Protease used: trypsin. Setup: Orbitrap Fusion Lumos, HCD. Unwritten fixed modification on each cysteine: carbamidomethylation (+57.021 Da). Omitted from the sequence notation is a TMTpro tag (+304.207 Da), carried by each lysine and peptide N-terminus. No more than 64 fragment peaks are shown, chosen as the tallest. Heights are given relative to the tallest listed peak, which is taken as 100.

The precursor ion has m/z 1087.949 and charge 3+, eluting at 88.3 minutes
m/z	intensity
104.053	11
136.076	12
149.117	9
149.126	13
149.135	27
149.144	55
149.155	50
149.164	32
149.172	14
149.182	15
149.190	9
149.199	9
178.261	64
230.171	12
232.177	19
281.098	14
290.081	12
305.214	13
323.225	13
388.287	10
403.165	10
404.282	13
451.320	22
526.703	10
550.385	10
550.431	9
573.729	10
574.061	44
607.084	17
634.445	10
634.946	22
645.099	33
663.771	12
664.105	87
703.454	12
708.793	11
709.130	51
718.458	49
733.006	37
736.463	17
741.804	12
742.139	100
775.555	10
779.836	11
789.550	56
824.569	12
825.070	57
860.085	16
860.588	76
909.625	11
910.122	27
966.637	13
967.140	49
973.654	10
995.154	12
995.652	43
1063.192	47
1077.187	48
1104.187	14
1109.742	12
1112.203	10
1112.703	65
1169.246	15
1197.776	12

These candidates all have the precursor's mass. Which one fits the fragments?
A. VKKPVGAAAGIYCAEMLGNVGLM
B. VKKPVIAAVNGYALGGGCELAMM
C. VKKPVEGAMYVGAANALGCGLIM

Option B.

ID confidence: 0.99
Fragment assignments: 860.588 -> b8^2+, 1112.703 -> b13^2+, 825.070 -> b7^2+, 789.550 -> b6^2+, 967.140 -> b10^2+, 1077.187 -> b12^2+, 995.652 -> b11^2+, 733.006 -> b5^2+, 910.122 -> b9^2+, 634.946 -> b3^2+, 1169.246 -> b14^2+, 1104.187 -> b13-NH3^2+, 281.098 -> y2, 404.282 -> b1, 305.214 -> tag ion, 136.076 -> imm. Y, 104.053 -> imm. M, 403.165 -> int(CEL)